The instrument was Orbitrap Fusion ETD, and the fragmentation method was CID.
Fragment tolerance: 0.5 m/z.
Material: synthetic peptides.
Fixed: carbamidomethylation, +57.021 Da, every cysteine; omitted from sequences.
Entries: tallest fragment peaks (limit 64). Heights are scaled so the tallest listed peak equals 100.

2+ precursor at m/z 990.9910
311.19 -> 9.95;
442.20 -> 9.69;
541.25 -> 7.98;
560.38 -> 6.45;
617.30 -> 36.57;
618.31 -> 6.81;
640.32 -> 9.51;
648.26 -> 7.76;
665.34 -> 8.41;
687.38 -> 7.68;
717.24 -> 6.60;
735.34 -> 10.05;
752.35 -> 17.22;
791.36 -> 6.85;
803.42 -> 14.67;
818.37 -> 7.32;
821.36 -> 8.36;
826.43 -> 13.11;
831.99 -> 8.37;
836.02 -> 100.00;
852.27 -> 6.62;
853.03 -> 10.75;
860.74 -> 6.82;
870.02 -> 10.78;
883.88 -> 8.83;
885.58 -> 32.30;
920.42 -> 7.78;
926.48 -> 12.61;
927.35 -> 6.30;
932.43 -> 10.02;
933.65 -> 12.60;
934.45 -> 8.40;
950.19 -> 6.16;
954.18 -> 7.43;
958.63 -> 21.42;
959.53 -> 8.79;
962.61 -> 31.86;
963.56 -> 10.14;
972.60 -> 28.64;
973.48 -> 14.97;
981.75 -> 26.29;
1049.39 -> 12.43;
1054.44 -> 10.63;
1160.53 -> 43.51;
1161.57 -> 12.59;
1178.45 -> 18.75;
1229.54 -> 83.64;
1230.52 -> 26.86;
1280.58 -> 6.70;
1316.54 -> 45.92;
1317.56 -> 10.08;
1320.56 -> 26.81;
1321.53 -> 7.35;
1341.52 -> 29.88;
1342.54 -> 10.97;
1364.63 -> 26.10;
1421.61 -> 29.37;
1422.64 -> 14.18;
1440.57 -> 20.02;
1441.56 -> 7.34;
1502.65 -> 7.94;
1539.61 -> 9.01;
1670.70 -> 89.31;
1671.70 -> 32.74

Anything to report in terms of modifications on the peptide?
No reportable modification.

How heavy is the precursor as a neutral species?
Take the m/z, subtract 1.00728, multiply what remains by 2, and you get 1979.967 Da.

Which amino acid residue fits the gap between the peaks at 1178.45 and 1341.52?
The two peaks differ by 163.07; this matches tyrosine (Y), residue mass 163.06.

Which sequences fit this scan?
TLQVVVYEEEEEDGTLK
Assignment confidence: 0.99

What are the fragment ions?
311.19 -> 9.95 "unknown";
442.20 -> 9.69 "b4";
541.25 -> 7.98 "b5";
560.38 -> 6.45 "unknown";
617.30 -> 36.57 "unknown";
618.31 -> 6.81 "unknown";
640.32 -> 9.51 "b6";
648.26 -> 7.76 "unknown";
665.34 -> 8.41 "unknown";
687.38 -> 7.68 "unknown";
717.24 -> 6.60 "unknown";
735.34 -> 10.05 "unknown";
752.35 -> 17.22 "unknown";
791.36 -> 6.85 "y7";
803.42 -> 14.67 "b7";
818.37 -> 7.32 "unknown";
821.36 -> 8.36 "unknown";
826.43 -> 13.11 "unknown";
831.99 -> 8.37 "unknown";
836.02 -> 100.00 "unknown";
852.27 -> 6.62 "unknown";
853.03 -> 10.75 "unknown";
860.74 -> 6.82 "unknown";
870.02 -> 10.78 "unknown";
883.88 -> 8.83 "y15^2";
885.58 -> 32.30 "unknown";
920.42 -> 7.78 "y8";
926.48 -> 12.61 "unknown";
927.35 -> 6.30 "unknown";
932.43 -> 10.02 "b8";
933.65 -> 12.60 "unknown";
934.45 -> 8.40 "unknown";
950.19 -> 6.16 "unknown";
954.18 -> 7.43 "unknown";
958.63 -> 21.42 "unknown";
959.53 -> 8.79 "unknown";
962.61 -> 31.86 "unknown";
963.56 -> 10.14 "unknown";
972.60 -> 28.64 "unknown";
973.48 -> 14.97 "unknown";
981.75 -> 26.29 "p-H2O^2";
1049.39 -> 12.43 "y9";
1054.44 -> 10.63 "unknown";
1160.53 -> 43.51 "unknown";
1161.57 -> 12.59 "unknown";
1178.45 -> 18.75 "y10";
1229.54 -> 83.64 "unknown";
1230.52 -> 26.86 "unknown";
1280.58 -> 6.70 "unknown";
1316.54 -> 45.92 "unknown";
1317.56 -> 10.08 "unknown";
1320.56 -> 26.81 "unknown";
1321.53 -> 7.35 "unknown";
1341.52 -> 29.88 "y11";
1342.54 -> 10.97 "y11 iso1";
1364.63 -> 26.10 "unknown";
1421.61 -> 29.37 "unknown";
1422.64 -> 14.18 "unknown";
1440.57 -> 20.02 "y12";
1441.56 -> 7.34 "y12 iso1";
1502.65 -> 7.94 "unknown";
1539.61 -> 9.01 "y13";
1670.70 -> 89.31 "unknown";
1671.70 -> 32.74 "unknown"

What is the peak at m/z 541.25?
m/z 541.25 corresponds to b5, i.e. the first 5 residues (TLQVV), charge 1+.

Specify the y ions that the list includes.
y7, y8, y9, y10, y11, y12, y13 and y15.